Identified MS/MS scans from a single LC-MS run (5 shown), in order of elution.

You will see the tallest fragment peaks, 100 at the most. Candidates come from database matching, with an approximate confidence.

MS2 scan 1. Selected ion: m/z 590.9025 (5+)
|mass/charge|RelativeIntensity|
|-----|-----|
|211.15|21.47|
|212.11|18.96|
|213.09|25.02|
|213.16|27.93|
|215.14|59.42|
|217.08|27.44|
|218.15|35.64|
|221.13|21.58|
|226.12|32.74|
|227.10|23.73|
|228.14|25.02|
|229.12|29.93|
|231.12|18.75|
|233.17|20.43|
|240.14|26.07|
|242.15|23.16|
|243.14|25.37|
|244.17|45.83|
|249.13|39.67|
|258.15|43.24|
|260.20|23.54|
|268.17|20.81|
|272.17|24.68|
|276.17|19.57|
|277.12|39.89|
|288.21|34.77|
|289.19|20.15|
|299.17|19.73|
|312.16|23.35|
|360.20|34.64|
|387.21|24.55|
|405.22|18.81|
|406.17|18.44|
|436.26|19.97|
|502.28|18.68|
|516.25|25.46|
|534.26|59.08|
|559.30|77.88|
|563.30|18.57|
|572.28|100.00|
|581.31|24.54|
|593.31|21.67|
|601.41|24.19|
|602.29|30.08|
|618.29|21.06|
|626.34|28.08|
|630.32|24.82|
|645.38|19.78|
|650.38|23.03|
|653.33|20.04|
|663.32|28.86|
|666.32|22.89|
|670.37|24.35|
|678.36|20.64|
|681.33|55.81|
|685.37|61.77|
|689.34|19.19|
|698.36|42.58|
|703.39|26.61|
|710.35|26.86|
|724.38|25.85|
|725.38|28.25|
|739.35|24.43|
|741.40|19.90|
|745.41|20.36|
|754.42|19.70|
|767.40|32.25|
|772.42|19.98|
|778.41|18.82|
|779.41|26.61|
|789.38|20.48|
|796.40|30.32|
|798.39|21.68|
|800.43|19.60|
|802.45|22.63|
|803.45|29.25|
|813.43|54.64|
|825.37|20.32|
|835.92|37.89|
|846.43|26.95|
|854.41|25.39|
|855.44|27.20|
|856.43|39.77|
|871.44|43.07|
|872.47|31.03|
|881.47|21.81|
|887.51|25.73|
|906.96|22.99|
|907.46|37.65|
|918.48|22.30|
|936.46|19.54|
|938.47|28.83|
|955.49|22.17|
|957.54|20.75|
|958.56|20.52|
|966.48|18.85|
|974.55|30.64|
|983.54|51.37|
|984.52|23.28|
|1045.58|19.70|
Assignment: KFEEFQTDLAAHEERVNEVNQFAAK, 90%
Intensity explained: 19%; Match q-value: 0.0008; Precursor neutral mass: 2949.476 Da; Residues the ladder does not order: K1-F2, Q6-L9, E14-V19, A24-K25
Peak annotations: [(218.15, "y2"), (289.19, "y3"), (436.26, "y4"), (678.36, "y6"), (767.40, "y13 2+"), (835.92, "y14 2+"), (871.44, "y15 2+"), (906.96, "y16 2+"), (276.17, "b2"), (405.22, "b3"), (534.26, "b4"), (681.33, "b5"), (516.25, "b13 3+"), (796.40, "b20 3+"), (387.21, "b3-H2O"), (663.32, "b5-H2O"), (907.46, "y16 2+ iso1")]

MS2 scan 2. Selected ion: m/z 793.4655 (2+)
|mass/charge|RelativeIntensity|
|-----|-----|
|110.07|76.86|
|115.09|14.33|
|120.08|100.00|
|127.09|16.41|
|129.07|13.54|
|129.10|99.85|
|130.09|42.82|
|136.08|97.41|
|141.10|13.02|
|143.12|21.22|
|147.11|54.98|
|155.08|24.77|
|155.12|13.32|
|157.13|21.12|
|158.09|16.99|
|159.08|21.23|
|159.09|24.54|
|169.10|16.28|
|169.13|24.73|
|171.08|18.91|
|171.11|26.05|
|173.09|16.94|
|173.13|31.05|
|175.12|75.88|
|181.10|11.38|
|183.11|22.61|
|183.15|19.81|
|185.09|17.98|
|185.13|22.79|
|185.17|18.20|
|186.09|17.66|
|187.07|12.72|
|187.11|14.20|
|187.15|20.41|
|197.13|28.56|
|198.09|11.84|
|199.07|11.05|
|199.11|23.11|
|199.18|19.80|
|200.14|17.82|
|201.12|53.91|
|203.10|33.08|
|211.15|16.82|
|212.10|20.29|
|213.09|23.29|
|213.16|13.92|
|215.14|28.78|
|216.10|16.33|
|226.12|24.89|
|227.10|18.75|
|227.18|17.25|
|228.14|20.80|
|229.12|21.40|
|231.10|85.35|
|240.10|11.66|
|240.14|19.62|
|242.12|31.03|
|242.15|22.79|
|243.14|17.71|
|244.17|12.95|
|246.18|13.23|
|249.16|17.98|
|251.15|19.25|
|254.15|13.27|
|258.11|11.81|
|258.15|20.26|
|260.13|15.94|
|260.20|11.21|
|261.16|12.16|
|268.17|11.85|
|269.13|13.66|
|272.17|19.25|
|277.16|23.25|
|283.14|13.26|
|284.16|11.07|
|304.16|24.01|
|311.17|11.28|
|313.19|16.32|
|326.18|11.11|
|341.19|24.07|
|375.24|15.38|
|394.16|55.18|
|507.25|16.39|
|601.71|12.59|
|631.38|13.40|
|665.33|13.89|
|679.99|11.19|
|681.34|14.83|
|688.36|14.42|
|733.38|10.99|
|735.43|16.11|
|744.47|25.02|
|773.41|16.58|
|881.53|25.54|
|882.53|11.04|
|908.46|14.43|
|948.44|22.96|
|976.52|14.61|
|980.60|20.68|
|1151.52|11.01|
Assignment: TEYLVVHLQGSLVK, 99%
Intensity explained: 31%; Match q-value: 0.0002; Precursor neutral mass: 1584.916 Da; Residues the ladder does not order: T1-E2, Q9-L12
Peak annotations: [(147.11, "y1"), (246.18, "y2"), (631.38, "y6"), (744.47, "y7"), (881.53, "y8"), (980.60, "y9"), (231.10, "b2"), (394.16, "b3"), (507.25, "b4"), (129.10, "y1-H2O"), (130.09, "y1-NH3"), (213.09, "b2-H2O"), (203.10, "a2"), (240.14, "int. GSL-H2O"), (258.15, "int. GSL"), (110.07, "immonium H"), (136.08, "immonium Y")]

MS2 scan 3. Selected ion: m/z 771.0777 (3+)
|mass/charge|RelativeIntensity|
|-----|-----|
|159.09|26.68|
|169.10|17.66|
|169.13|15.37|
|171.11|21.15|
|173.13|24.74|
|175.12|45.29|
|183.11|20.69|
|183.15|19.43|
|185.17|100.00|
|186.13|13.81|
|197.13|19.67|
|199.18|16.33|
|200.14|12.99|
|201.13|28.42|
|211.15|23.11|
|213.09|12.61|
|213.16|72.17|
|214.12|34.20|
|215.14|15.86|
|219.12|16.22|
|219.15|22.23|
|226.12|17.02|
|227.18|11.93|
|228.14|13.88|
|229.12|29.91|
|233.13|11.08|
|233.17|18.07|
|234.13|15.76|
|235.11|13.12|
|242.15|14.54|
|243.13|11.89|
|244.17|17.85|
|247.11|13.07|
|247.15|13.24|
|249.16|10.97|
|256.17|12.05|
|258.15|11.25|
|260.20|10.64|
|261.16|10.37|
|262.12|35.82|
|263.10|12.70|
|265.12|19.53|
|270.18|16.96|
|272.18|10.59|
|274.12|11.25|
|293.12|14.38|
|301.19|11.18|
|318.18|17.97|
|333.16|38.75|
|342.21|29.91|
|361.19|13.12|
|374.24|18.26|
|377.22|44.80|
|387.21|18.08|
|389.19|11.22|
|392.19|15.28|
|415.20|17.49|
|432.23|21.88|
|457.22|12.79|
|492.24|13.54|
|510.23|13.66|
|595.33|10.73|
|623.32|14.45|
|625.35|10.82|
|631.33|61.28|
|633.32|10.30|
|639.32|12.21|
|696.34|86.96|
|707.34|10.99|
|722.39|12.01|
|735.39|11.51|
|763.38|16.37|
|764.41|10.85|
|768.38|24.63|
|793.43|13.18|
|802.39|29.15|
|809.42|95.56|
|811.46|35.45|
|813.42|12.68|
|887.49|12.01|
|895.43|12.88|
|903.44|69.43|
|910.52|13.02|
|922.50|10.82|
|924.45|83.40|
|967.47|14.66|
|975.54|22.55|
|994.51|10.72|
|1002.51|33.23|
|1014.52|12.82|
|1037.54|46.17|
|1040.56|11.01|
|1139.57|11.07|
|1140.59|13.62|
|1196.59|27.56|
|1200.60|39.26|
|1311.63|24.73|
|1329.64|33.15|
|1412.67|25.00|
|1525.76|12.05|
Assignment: GVVNFAVVITDGHVTGNPC[Carbamidomethyl]GGIK, 99%
Intensity explained: 16%; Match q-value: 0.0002; Precursor neutral mass: 2310.211 Da; Residues the ladder does not order: G1-V3, N4-V8, G16-N17, P18-C19, I22-K23
Peak annotations: [(260.20, "y2"), (374.24, "y4"), (631.33, "y6"), (802.39, "y8"), (903.44, "y9"), (1002.51, "y10"), (1139.57, "y11"), (1196.59, "y12"), (1311.63, "y13"), (1412.67, "y14"), (1525.76, "y15"), (763.38, "y15 2+"), (256.17, "b3"), (1140.59, "y11 iso1")]

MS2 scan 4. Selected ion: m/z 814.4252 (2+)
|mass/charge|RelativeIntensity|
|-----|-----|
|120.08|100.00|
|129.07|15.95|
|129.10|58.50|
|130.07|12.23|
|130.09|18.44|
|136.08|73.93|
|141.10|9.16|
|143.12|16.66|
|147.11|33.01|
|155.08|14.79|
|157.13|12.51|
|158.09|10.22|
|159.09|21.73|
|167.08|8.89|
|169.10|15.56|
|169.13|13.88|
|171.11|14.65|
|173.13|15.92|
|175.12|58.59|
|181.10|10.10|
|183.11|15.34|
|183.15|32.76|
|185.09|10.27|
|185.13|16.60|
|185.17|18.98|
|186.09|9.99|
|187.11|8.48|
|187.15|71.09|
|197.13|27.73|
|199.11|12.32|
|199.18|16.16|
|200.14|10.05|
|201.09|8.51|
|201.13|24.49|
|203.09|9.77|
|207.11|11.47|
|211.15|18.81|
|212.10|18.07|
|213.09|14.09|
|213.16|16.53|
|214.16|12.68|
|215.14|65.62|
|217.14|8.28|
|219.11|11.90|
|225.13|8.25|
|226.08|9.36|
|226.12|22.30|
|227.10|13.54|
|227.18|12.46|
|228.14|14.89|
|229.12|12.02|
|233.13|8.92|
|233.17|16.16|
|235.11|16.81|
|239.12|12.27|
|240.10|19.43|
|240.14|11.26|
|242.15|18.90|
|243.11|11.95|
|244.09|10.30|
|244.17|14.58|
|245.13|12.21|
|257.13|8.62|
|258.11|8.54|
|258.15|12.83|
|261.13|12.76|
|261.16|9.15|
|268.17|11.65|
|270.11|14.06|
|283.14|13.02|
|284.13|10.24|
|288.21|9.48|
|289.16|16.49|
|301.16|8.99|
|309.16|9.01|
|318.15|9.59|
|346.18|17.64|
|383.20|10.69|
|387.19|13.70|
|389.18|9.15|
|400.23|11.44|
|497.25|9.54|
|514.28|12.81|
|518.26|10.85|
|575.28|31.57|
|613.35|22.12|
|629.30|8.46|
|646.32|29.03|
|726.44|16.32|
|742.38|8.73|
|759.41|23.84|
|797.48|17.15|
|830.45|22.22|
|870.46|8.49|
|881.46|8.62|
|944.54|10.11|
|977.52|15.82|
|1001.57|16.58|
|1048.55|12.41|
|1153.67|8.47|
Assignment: TLMAYAFALAGNQEK, 99%
Intensity explained: 39%; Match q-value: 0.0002; Precursor neutral mass: 1626.836 Da; Residues the ladder does not order: T1-L2, A4-Y5, N12-E14
Peak annotations: [(147.11, "y1"), (518.26, "y4"), (575.28, "y5"), (646.32, "y6"), (759.41, "y7"), (830.45, "y8"), (977.52, "y9"), (1048.55, "y10"), (215.14, "b2"), (346.18, "b3"), (129.10, "y1-H2O"), (130.09, "y1-NH3"), (258.15, "y2-H2O"), (387.19, "y3-NH3"), (629.30, "y6-NH3"), (742.38, "y7-NH3"), (197.13, "b2-H2O"), (187.15, "a2"), (242.15, "int. LAG"), (243.11, "int. AGN"), (120.08, "immonium F"), (136.08, "immonium Y")]

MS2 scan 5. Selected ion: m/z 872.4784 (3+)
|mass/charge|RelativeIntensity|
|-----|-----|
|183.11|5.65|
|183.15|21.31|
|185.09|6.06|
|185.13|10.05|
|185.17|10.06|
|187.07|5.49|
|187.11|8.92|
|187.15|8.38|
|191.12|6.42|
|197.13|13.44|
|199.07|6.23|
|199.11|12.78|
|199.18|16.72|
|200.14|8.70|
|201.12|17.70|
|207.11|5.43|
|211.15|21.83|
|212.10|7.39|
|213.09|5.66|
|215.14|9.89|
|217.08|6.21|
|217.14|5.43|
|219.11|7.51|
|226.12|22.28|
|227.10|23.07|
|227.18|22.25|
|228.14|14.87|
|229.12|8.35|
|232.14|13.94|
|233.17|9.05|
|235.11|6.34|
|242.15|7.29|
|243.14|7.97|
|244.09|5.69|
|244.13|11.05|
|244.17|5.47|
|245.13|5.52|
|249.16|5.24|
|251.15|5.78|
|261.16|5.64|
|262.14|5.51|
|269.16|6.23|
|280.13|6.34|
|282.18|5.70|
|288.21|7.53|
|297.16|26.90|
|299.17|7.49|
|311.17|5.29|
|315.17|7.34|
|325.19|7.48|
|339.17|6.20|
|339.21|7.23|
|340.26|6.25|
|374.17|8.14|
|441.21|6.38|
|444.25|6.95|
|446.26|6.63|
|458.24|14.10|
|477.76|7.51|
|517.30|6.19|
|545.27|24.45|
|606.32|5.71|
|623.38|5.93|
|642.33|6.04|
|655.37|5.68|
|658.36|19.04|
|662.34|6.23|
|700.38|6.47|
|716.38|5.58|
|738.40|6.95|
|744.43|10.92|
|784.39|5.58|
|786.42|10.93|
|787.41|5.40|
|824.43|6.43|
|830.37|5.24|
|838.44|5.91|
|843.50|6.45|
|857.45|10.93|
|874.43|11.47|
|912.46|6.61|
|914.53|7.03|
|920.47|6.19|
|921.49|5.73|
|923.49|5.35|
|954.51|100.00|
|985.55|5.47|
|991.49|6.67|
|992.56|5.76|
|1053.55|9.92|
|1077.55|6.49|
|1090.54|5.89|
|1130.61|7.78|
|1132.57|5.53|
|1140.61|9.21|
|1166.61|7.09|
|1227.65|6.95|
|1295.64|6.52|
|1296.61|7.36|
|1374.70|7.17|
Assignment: ILLLDEATSALDTESEAVVQAALDK, 90%
Intensity explained: 10%; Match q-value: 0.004; Precursor neutral mass: 2614.413 Da; Residues the ladder does not order: L4-E14, S15-A17, V19-Q20, A22-L23, D24-K25
Peak annotations: [(262.14, "y2"), (446.26, "y4"), (517.30, "y5"), (744.43, "y7"), (843.50, "y8"), (1130.61, "y11"), (227.18, "b2"), (340.26, "b3"), (244.13, "y2-H2O"), (199.18, "a2")]

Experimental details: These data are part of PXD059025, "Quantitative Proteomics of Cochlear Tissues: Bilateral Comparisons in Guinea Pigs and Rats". The study's record names Rattus norvegicus and Cavia porcellus. Sample details: run type: fraction series; material: cochlea (whole tissue); health: healthy; extract: SDS-PAGE in-gel trypsin digest; fraction: gel slice 2. The digesting enzyme was trypsin. Data were collected with HCD fragmentation on Q Exactive.